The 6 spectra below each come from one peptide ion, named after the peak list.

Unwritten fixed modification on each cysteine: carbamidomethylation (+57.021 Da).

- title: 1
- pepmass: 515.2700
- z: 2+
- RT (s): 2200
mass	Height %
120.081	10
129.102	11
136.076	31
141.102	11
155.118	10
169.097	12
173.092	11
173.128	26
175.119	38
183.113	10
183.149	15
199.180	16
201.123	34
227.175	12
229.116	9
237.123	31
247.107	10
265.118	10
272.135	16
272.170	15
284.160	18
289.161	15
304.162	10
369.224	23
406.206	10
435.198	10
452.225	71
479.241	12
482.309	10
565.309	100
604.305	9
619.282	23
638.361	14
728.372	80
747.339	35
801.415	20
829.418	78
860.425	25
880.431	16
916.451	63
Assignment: LSTYLYNR
Est. probability: 0.99
Runners-up: none close
Peak assignments: 175.119 -> y1 +R; 289.161 -> y2 +N; 452.225 -> y3 +Y; 565.309 -> y4 +L; 728.372 -> y5 +Y; 829.418 -> y6 +T; 916.451 -> y7 +S; 201.123 -> b2 +LS; 272.135 -> y2-NH3; 435.198 -> y3-NH3; 406.206 -> y6-H2O(2+); 183.113 -> b2-H2O; 284.160 -> b3-H2O; 173.128 -> a2; 237.123 -> internal TY-CO; 247.107 -> internal TY-H2O; 265.118 -> internal TY; 136.076 -> Y immonium

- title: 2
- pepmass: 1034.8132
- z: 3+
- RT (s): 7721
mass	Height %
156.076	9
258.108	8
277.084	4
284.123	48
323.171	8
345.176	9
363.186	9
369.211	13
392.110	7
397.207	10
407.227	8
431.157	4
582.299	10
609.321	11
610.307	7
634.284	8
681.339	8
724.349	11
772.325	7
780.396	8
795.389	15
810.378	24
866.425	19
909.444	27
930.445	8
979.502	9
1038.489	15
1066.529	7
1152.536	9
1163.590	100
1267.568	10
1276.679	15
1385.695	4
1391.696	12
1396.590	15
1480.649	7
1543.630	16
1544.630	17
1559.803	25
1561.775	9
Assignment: KSHCIAEVENDEMPADLPSLAADFVESK
Est. probability: 0.90
Runners-up: none close
Peak assignments: 363.186 -> y3 +ESK; 609.321 -> y5 +FV; 724.349 -> y6 +D; 795.389 -> y7 +A; 866.425 -> y8 +A; 979.502 -> y9 +L; 1066.529 -> y10 +S; 1163.590 -> y11 +P; 582.299 -> y11(2+); 1276.679 -> y12 +L; 1391.696 -> y13 +D; 1559.803 -> y15 +PA; 780.396 -> y15(2+); 1543.630 -> b13; 772.325 -> b13(2+); 345.176 -> y3-H2O; 258.108 -> internal AAD; 284.123 -> internal PAD; 369.211 -> internal PSLA; 397.207 -> internal PADL; 1544.630 -> b13+i

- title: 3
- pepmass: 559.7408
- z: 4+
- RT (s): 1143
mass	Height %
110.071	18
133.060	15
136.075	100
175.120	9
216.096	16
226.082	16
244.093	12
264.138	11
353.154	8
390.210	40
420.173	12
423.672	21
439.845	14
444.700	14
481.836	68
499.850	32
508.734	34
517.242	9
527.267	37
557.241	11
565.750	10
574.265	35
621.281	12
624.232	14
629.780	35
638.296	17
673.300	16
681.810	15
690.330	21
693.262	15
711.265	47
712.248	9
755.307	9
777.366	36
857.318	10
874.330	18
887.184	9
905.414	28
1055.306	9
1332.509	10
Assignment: DQQHDSYSQNQQSYHSQR
Est. probability: 0.99
Runners-up: none close
Peak assignments: 175.120 -> y1 +R; 390.210 -> y3 +SQ; 527.267 -> y4 +H; 264.138 -> y4(2+); 690.330 -> y5 +Y; 777.366 -> y6 +S; 905.414 -> y7 +Q; 517.242 -> y8(2+) +Q; 574.265 -> y9(2+) +N; 638.296 -> y10(2+) +Q; 681.810 -> y11(2+) +S; 244.093 -> b2 +DQ; 624.232 -> b5 +QHD; 711.265 -> b6 +S; 874.330 -> b7 +Y; 673.300 -> y5-NH3; 444.700 -> y7-NH3(2+); 508.734 -> y8-NH3(2+); 565.750 -> y9-NH3(2+); 629.780 -> y10-NH3(2+); 226.082 -> b2-H2O; 693.262 -> b6-H2O; 216.096 -> a2; 353.154 -> internal HSQ; 110.071 -> H immonium; 136.075 -> Y immonium

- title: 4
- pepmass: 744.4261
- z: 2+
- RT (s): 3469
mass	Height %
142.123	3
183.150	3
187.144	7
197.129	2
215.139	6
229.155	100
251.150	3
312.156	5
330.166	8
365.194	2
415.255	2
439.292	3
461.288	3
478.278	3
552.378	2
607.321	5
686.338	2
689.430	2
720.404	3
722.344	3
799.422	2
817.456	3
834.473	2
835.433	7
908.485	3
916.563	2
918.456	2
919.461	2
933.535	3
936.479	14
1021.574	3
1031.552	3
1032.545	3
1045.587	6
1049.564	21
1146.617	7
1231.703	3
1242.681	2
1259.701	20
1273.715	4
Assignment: LTDLENLHLPLPL
Est. probability: 0.99
Runners-up: none close
Peak assignments: 229.155 -> y2 +PL; 439.292 -> y4 +PL; 552.378 -> y5 +L; 689.430 -> y6 +H; 916.563 -> y8 +NL; 1273.715 -> y11 +DLE; 215.139 -> b2 +LT; 330.166 -> b3 +D; 686.338 -> b6 +LEN; 799.422 -> b7 +L; 936.479 -> b8 +H; 1049.564 -> b9 +L; 1146.617 -> b10 +P; 1259.701 -> b11 +L; 197.129 -> b2-H2O; 312.156 -> b3-H2O; 919.461 -> b8-NH3; 1031.552 -> b9-H2O; 1032.545 -> b9-NH3; 1242.681 -> b11-NH3; 187.144 -> a2; 908.485 -> a8; 1021.574 -> a9; 1231.703 -> a11; 251.150 -> internal LH; 365.194 -> internal NLH; 461.288 -> internal LHLP; 478.278 -> internal NLHL

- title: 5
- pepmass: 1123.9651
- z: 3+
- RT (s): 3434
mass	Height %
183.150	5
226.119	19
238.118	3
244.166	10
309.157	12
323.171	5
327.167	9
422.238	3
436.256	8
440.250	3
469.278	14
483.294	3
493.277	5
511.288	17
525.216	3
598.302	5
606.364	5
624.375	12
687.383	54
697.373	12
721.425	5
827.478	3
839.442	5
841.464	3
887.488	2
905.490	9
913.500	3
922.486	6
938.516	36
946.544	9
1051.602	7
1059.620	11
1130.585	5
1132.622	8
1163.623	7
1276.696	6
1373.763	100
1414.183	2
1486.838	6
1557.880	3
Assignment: LQPLMQQVPQPIPQTLALPPQPLWSVPQPK
Est. probability: 0.90
Runners-up: none close
Peak assignments: 244.166 -> y2 +PK; 469.278 -> y4 +PQ; 841.464 -> y7 +WSV; 1051.602 -> y9 +PL; 1276.696 -> y11 +PQ; 687.383 -> y12(2+) +P; 1486.838 -> y13 +L; 1557.880 -> y14 +A; 839.442 -> b7; 938.516 -> b8 +V; 1163.623 -> b10 +PQ; 1373.763 -> b12 +PI; 827.478 -> y15-NH3(2+); 226.119 -> internal QP; 309.157 -> internal PQT-H2O; 323.171 -> internal PQP; 327.167 -> internal PQT; 422.238 -> internal VPQP; 436.256 -> internal PQPI; 440.250 -> internal IPQT; 511.288 -> internal PQTLA; 598.302 -> internal PLMQQ; 624.375 -> internal PQTLAL; 697.373 -> internal PLMQQV

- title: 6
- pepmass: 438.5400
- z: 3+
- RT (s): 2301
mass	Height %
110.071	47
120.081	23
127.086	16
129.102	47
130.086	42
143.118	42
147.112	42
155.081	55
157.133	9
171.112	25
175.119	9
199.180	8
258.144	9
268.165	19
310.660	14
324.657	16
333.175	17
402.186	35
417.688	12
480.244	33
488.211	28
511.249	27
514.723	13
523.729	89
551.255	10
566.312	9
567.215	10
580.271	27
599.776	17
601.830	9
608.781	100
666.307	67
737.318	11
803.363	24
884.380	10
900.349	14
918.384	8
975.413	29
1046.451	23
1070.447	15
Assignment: PGLAGDHGEFGEK
Est. probability: 0.99
Runners-up: none close
Peak assignments: 147.112 -> y1 +K; 333.175 -> y3 +GE; 480.244 -> y4 +F; 666.307 -> y6 +GE; 803.363 -> y7 +H; 402.186 -> y7(2+); 918.384 -> y8 +D; 975.413 -> y9 +G; 488.211 -> y9(2+); 1046.451 -> y10 +A; 523.729 -> y10(2+); 580.271 -> y11(2+) +L; 608.781 -> y12(2+) +G; 155.081 -> b2 +PG; 268.165 -> b3 +L; 511.249 -> b6 +AGD; 324.657 -> b7(2+) +H; 417.688 -> b9(2+) +GE; 129.102 -> y1-H2O; 130.086 -> y1-NH3; 258.144 -> y2-H2O; 514.723 -> y10-H2O(2+); 599.776 -> y12-H2O(2+); 127.086 -> a2; 143.118 -> internal GL-CO; 171.112 -> internal GL; 110.071 -> H immonium; 120.081 -> F immonium

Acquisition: Source species: Homo sapiens. The spectra were recorded with HCD fragmentation.